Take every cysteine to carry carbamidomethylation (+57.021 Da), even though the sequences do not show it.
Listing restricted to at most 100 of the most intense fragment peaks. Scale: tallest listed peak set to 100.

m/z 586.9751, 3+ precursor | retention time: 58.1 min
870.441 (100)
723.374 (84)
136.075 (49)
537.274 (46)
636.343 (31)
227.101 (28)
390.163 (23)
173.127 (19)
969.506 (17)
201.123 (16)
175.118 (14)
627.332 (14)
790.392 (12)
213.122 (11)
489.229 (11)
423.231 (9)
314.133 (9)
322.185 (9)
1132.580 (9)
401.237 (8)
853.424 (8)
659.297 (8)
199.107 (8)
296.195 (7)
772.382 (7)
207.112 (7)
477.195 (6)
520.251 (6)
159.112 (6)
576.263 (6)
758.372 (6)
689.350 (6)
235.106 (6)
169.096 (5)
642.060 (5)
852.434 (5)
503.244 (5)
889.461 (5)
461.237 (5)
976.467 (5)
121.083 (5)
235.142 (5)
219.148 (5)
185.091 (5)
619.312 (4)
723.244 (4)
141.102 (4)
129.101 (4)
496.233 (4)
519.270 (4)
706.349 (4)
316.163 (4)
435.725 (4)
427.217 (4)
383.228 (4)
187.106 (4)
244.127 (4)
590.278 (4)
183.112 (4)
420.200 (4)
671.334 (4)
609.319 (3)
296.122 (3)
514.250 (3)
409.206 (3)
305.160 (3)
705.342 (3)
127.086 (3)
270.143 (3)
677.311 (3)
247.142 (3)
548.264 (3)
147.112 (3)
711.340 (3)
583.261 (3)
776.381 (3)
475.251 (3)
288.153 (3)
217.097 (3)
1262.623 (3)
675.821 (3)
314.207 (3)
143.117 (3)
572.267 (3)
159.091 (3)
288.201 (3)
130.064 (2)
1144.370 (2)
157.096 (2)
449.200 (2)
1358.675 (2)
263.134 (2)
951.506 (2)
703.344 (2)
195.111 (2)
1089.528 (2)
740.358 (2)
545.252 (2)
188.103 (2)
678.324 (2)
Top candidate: ISLSPEYVFSVNTFR (secure)
Modifications: none
Chemical formula: C82H123N19O24
Monoisotopic mass: 1757.8988 Da
Precursor mass error: +2.6 ppm
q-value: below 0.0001
Fragment assignments: 870.441 y7; 723.374 y6; 136.075 imm(Y); 537.274 y4; 636.343 y5; 227.101 internal-PE; 390.163 internal-PEY; 173.127 a2; 969.506 y8; 201.123 b2; 175.118 y1; 627.332 b6; 790.392 b7; 489.229 internal-PEYV; 423.231 y3; 314.133 internal-SPE; 322.185 y2; 1132.580 y9; 401.237 b4; 853.424 y7-NH3; 199.107 internal-PE-CO; 296.195 b3-H2O; 772.382 b7-H2O; 207.112 internal-FS-CO; 477.195 internal-SPEY; 520.251 y4-NH3; 159.112 internal-SV-CO; 235.106 internal-FS; 169.096 internal-SV-H2O; 852.434 y7-H2O; 889.461 b8; 219.148 internal-VF-CO; 185.091 internal-SP; 619.312 y5-NH3; 519.270 y4-H2O; 706.349 y6-NH3; 435.725 y7²⁺; 427.217 y7-NH3²⁺; 383.228 b4-H2O; 187.106 internal-SV; 183.112 b2-H2O; 609.319 b6-H2O; 296.122 internal-SPE-H2O; 305.160 y2-NH3; 270.143 internal-SLS-H2O; 247.142 internal-VF; 288.153 internal-SLS; 217.097 internal-FS-H2O; 314.207 b3; 157.096 internal-SP-CO; 1358.675 y11; 951.506 y8-H2O

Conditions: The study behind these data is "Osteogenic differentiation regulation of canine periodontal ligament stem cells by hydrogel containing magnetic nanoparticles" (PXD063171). The origin of the sample is Canis lupus lupus. Proteolysis: trypsin. Measurements were performed with Q Exactive as the instrument.